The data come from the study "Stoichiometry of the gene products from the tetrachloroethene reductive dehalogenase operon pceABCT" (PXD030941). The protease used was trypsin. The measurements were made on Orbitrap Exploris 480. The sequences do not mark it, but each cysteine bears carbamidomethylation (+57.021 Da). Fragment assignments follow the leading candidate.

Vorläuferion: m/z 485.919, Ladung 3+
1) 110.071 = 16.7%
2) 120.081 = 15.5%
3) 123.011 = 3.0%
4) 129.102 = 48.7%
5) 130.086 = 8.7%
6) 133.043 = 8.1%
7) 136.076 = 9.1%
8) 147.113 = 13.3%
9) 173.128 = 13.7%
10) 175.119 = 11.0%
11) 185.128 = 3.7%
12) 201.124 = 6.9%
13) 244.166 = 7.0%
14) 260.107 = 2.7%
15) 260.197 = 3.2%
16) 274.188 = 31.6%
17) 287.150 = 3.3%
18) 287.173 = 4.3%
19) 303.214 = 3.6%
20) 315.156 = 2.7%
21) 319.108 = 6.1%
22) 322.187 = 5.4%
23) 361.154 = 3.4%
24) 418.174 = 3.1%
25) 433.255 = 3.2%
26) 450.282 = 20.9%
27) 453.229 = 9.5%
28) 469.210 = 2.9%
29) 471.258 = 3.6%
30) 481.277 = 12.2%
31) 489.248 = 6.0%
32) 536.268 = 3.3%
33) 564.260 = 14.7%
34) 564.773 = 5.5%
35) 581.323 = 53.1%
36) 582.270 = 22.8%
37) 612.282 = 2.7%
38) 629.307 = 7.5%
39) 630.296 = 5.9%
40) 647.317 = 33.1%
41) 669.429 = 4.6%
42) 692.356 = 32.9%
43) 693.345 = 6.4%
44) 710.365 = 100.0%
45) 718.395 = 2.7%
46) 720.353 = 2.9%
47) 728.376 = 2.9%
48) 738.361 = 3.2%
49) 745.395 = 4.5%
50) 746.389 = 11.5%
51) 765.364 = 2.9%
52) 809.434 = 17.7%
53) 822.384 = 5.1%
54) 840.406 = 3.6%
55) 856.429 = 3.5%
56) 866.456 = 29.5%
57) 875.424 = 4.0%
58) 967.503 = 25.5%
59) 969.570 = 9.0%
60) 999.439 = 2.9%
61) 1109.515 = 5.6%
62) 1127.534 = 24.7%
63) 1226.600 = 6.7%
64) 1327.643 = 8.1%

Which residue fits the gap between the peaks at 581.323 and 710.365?
The gap comes to 129.042. The residue that fits is glutamate (E), residue mass 129.043.

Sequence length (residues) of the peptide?
The peptide is 12 residues long.

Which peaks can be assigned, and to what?
120.081: imm F
129.102: y1-18
130.086: y1-17
133.043: imm C(cam)
147.113: y1
173.128: int(TV-28)
201.124: int(TV)
260.107: int(VC)
303.214: y2
315.156: b6-18^2+
319.108: int(CTG)
361.154: int(TVC)
418.174: int(VCTG)
433.255: y3-17
450.282: y3
489.248: b4
564.260: int(EMFR)
581.323: y4
629.307: b6-18
630.296: b6-17
647.317: b6
692.356: y5-18
693.345: y5-17
710.365: y5
718.395: a7
728.376: b7-18
746.389: b7
809.434: y6
866.456: y7
875.424: b8
967.503: y8
1109.515: y9-18
1127.534: y9
1226.600: y10
1327.643: y11

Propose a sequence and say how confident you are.
KTVCTGVEMFRK [secure]

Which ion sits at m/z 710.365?
The annotation at m/z 710.365 is y5, which stands for the last 5 residues (EMFRK), charge 1+.

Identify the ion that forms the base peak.
m/z 710.365 is labelled y5, which refers to the last 5 residues (EMFRK), charge 1+.